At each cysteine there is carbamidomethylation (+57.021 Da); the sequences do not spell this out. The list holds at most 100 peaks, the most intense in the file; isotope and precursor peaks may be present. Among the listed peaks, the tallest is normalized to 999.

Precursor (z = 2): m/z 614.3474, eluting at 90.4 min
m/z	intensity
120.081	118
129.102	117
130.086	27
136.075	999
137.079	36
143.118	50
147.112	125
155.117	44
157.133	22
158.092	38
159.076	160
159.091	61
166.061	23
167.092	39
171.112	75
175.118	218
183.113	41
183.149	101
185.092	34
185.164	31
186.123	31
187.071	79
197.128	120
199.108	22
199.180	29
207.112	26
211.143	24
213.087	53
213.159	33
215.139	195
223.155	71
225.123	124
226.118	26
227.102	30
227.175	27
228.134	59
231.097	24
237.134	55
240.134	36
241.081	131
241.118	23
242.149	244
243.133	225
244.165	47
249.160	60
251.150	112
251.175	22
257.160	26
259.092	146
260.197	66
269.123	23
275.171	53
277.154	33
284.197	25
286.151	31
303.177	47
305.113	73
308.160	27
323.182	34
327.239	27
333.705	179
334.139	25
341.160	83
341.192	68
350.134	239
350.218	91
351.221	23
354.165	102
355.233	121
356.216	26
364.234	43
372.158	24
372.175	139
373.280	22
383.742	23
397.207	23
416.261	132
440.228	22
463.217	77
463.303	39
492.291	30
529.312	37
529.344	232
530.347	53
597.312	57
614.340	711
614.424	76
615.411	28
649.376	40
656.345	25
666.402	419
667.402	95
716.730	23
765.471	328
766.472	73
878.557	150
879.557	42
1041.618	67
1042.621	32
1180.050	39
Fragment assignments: 175.12 y_1 +R; 303.18 y_2 +Q; 416.26 y_3 +I; 529.34 y_4 +L; 666.40 y_5 +H; 333.71 y_5²⁺; 765.47 y_6 +V; 878.56 y_7 +L; 1041.62 y_8 +Y; 187.07 b_2 +DA; 350.13 b_3 +Y; 463.22 b_4 +L; 158.09 y_1-NH3; 286.15 y_2-NH3; 649.38 y_5-NH3; 159.08 a_2; 614.34 precursor²⁺; 185.16 LV-CO internal; 199.18 LI-CO internal; 213.16 LV internal; 223.16 HL-CO internal; 227.18 LI internal; 237.13 VH internal; 242.15 IQ internal; 249.16 YL-CO internal; 251.15 HL internal; 277.15 YL internal; 350.22 LVH internal; 355.23 LIQ internal; 364.23 HLI internal; 463.30 LVHL internal; 492.29 HLIQ internal; 136.08 Y immonium; 137.08 Y immonium iso1; 351.22 LVH internal iso1; 530.35 y_4 iso1; 667.40 y_5 iso1; 766.47 y_6 iso1; 879.56 y_7 iso1; 1042.62 y_8 iso1
Sequences that fit: {"DAYLVHLIQR": "99%"}
Mods: none | Explained intensity: 62% | Bond coverage: 8 of 9 | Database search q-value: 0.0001 | Organism: Homo sapiens | Observed mass: 1226.680 Da

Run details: The sample under study is from Homo sapiens. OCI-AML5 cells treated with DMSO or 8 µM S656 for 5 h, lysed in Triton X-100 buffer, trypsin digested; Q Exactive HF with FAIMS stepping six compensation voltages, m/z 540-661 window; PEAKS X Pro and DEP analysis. Protein digestion was performed with trypsin. Instrument: Q Exactive HF, HCD.